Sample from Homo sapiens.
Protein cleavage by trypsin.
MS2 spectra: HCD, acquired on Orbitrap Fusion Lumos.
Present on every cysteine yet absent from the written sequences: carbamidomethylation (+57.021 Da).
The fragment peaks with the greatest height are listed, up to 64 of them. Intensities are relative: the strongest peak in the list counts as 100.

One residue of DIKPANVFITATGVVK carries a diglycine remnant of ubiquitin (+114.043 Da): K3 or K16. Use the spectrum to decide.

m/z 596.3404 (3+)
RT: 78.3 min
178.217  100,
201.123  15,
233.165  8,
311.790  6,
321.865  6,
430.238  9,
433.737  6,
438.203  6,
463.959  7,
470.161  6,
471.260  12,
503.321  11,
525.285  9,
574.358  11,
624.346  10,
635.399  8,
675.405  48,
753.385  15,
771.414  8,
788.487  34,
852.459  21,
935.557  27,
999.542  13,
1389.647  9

The observation of y7+ at 675.405, y8+ at 788.487 and y9+ at 935.557 is consistent with K3 and inconsistent with K16. The modification is located at K3, i.e. DIK[GG]PANVFITATGVVK.

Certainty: high, 99%
Marked peaks: 201.123 is a2+ | 471.260 is b3+ | 503.321 is y5+ | 574.358 is y6+ | 675.405 is y7+ | 753.385 is b6+ | 771.414 is b14++ | 788.487 is y8+ | 852.459 is b7+ | 935.557 is y9+ | 999.542 is b8+